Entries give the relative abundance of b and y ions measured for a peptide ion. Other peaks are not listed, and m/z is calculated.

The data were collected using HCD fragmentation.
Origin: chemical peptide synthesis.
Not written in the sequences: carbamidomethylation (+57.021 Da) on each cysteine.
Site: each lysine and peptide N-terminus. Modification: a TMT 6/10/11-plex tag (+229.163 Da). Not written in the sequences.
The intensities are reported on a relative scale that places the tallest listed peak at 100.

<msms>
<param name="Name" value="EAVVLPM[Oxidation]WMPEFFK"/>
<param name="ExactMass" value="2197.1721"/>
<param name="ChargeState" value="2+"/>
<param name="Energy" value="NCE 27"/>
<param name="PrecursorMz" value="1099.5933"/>
<x>359.213 376.276 430.250 523.344 529.318 628.387 670.413 729.362 741.471 785.904 838.524 896.508 985.559 1027.548 1171.638 1302.679 1457.716 1570.800 1669.868</x>
<i>5 7 9 5 26 45 5 6 100 1 1 25 3 6 2 5 16 3 1</i>
<ann>"b1" "y1" "b2" "y2" "b3" "b4" "y3" "y9²⁺" "b5" "y10²⁺" "b6" "y5" "b7" "y6" "b8" "b9" "y9" "y10" "y11"</ann>
</msms>

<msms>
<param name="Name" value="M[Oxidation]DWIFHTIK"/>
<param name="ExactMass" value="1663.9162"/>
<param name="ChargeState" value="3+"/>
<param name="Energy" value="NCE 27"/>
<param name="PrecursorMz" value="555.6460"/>
<x>364.237 376.276 437.771 489.360 492.233 494.313 538.265 587.353 588.789 590.407 645.331 678.312 727.466 791.396 938.464</x>
<i>53 30 18 59 13 2 46 21 37 100 4 13 21 31 45</i>
<ann>"y4²⁺" "y1" "y5²⁺" "y2" "b2" "y6²⁺" "b6²⁺" "y7²⁺" "b7²⁺" "y3" "b8²⁺" "b3" "y4" "b4" "b5"</ann>
</msms>

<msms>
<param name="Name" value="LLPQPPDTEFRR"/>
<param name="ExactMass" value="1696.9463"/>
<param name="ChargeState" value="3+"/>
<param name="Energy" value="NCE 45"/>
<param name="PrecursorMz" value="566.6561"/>
<x>175.119 239.648 343.254 354.693 412.206 456.338 460.733 478.288 509.259 553.391 681.450 708.379 823.406 920.458 1017.511</x>
<i>30 5 66 9 1 100 5 3 4 3 7 4 1 2 2</i>
<ann>"y1" "y3²⁺" "b1" "y5²⁺" "y6²⁺" "b2" "y7²⁺" "y3" "y8²⁺" "b3" "b4" "y5" "y6" "y7" "y8"</ann>
</msms>